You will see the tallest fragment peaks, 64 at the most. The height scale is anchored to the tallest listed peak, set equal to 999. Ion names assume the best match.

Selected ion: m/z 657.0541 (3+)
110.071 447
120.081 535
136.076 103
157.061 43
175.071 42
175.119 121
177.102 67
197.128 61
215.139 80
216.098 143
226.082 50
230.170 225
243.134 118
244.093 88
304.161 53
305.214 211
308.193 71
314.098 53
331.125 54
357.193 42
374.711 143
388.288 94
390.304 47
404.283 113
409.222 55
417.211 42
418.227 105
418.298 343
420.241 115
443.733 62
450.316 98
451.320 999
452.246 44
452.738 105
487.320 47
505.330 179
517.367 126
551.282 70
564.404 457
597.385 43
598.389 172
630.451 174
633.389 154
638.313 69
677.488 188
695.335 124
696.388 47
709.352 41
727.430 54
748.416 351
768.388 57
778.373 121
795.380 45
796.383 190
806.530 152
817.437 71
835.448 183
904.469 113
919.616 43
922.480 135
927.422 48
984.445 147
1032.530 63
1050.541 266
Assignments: 451.320 y1 +K[+304.2071]; 564.404 y2 +L; 677.488 y3 +L; 806.530 y4 +E; 919.616 y5 +I; 418.298 b1 +[+304.2071]-L; 505.330 b2 +S; 633.389 b3 +Q; 748.416 b4 +D; 835.448 b5 +S; 922.480 b6 +S; 1050.541 b7 +Q; 487.320 b2-H2O; 817.437 b5-H2O; 904.469 b6-H2O; 1032.530 b7-H2O; 390.304 a1; 157.061 internal SS-H2O; 175.071 internal SS; 215.139 internal IE-CO; 216.098 internal SQ; 243.134 internal IE; 244.093 internal QD; 331.125 internal SQD; 305.214 tag ion
Match: [+304.2071]-LSQDSSQIELLK[+304.2071], high, 99%
Cleavages seen: 11 of 11
Order taken from the database: none
Probably co-isolated: [+304.2071]-DMSGTMGFNEFK[+304.2071], 3+, precursor 658.00. Ions: 551.282 b2; 598.389 y2; 638.313 b3; 695.335 b4; 727.430 y3; 796.383 b5; 927.422 b6; 984.445 b7

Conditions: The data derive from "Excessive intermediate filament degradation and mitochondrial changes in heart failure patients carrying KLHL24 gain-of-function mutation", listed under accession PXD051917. The material is from Homo sapiens. Protein digestion was performed with trypsin. Instrument and fragmentation method: Orbitrap Exploris 480, HCD.